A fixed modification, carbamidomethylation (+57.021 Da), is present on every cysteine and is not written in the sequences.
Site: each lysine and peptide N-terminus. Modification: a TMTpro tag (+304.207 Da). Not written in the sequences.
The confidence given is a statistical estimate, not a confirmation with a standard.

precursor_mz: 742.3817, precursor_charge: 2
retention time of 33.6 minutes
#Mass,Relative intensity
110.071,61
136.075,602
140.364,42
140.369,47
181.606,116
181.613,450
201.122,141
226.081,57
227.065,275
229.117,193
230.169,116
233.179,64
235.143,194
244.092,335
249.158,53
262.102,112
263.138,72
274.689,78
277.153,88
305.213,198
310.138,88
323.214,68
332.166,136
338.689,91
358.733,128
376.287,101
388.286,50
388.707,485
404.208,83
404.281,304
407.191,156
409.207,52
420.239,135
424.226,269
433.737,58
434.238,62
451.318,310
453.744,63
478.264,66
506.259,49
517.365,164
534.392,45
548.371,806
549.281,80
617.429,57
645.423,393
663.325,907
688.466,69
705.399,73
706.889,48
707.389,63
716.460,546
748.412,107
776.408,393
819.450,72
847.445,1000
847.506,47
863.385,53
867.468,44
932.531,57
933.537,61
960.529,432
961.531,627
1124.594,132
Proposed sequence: DENLALYVEN
Reliability: 0.99
Modifications: only the fixed ones
Calculated mass: 1482.7527 Da
Precursor error: -2.6 ppm
Intensity explained: 36%
Backbone bonds with an ion: 7 of 9
Protein: Transferrin receptor protein 1 (TFRC, P02786)
Residues: 162-171
Observed mass: 1482.749 Da
Termini: one end was not made by the enzyme
Stretches of unproven order: Y7-V8, E9-N10
Peaks accounted for:
- imm. Y, 136.075
- y2-H2O, 244.092
- y2, 262.102
- intact tag, 305.213
- b1, 420.239
- b2, 549.281
- b3, 663.325
- a4, 748.412
- b4, 776.408
- a5, 819.450
- b5, 847.445
- a6, 932.531
- a6 M+1, 933.537
- b6, 960.529

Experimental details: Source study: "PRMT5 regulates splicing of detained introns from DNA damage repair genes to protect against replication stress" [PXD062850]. The sample was obtained from Homo sapiens. Sample details: material: Merkel cell carcinoma cells. Peptides were produced with trypsin as the protease. Data were collected with HCD fragmentation on Orbitrap Eclipse.